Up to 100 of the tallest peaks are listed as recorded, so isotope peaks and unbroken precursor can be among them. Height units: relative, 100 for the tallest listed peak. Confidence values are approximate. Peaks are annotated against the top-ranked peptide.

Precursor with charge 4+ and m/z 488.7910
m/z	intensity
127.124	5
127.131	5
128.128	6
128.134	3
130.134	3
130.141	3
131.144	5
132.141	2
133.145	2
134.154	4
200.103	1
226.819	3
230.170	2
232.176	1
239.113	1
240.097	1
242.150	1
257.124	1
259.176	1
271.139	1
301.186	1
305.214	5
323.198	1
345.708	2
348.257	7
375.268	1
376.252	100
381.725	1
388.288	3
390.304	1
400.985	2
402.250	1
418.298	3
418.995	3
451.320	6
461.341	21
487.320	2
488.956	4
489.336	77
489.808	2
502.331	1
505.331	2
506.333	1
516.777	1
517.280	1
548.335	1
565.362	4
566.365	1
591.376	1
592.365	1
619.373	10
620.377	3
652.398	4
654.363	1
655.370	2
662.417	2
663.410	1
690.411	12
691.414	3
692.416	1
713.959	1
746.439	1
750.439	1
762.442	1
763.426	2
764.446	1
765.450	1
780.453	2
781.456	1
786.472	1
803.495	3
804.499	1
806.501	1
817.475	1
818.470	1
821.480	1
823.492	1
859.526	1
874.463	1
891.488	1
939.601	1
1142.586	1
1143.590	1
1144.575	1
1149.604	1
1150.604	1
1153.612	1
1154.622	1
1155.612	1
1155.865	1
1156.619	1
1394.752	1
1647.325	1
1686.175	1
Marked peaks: 451.32 y1, 565.36 y2, 652.40 y3, 780.45 y4, 418.30 b1, 505.33 b2, 619.37 b3, 690.41 b4, 803.50 b5, 548.34 y2-NH3, 762.44 y4-H2O, 763.43 y4-NH3, 381.73 y4-H2O++, 891.49 y5-NH3, 786.47 b5-NH3, 390.30 a1, 591.38 a3, 662.42 a4, 242.15 int VAA, 271.14 int AAQ, 305.21 tag ion, 127.12 reporter ion, 127.13 reporter ion, 128.13 reporter ion, 128.13 reporter ion, 130.13 reporter ion, 130.14 reporter ion, 131.14 reporter ion, 132.14 reporter ion, 133.15 reporter ion, 134.15 reporter ion, 506.33 b2 isotope, 566.37 y2 isotope, 620.38 b3 isotope, 691.41 b4 isotope, 692.42 b4 2nd isotope, 781.46 y4 isotope, 804.50 b5 isotope
Best candidate: [+304.2071]-LSNALVAAQQSNK[+304.2071] - very strong
Modifications: a TMTpro tag on the N-terminus and a TMTpro tag on K13; Chemical formula: C72[13C]14H148N20[15N]4O26; Calculated mass: 1951.1348 Da; Precursor mass error: +0.1 ppm; Bond coverage: 9 of 12; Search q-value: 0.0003; Source protein: Serine protein kinase (prkA, Q6MR70); Protein positions: 468-480; Observed mass: 1951.135 Da

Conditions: Source organism: Bdellovibrio bacteriovorus HD100. Recorded for this sample: strain: HD100 and K-12 MG1655; material: cell pellet; genotype: wild type; medium: Ca/HEPES buffer. Proteolytic enzyme: trypsin. The peptides were measured on Orbitrap Fusion Lumos.